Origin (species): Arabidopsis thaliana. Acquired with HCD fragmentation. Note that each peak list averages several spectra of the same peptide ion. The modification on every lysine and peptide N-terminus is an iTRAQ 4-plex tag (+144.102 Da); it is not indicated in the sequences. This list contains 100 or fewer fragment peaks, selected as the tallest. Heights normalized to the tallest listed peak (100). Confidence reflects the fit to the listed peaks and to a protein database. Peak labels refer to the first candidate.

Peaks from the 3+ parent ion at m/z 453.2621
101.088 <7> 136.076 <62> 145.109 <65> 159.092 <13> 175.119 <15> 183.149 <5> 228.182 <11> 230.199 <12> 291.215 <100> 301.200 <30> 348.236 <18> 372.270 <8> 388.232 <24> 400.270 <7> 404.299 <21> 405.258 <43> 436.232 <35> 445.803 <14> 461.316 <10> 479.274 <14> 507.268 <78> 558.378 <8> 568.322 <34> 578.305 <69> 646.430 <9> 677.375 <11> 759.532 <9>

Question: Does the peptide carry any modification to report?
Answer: No.

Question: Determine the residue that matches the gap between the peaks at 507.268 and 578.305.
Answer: Between the peaks lies a gap of 71.037, matching alanine (A), for which the residue mass is 71.037.

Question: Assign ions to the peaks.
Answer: 136.076 -> immonium Y, 145.109 -> tag ion, 291.215 -> y1, 388.232 -> y2-NH3, 405.258 -> y2, 436.232 -> b3, 479.274 -> a4, 507.268 -> b4, 568.322 -> y3, 578.305 -> b5, 677.375 -> b6

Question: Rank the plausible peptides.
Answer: SFGAAVIYNK (firm)

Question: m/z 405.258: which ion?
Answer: m/z 405.258: y2, the last 2 residues (NK), charge 1+.

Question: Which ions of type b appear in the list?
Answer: b3, b4, b5 and b6.

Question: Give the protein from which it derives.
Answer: Aquaporin PIP2-2 (PIP2-2, P43287), residues 230 to 239 (other genes whose proteins hold it: 1).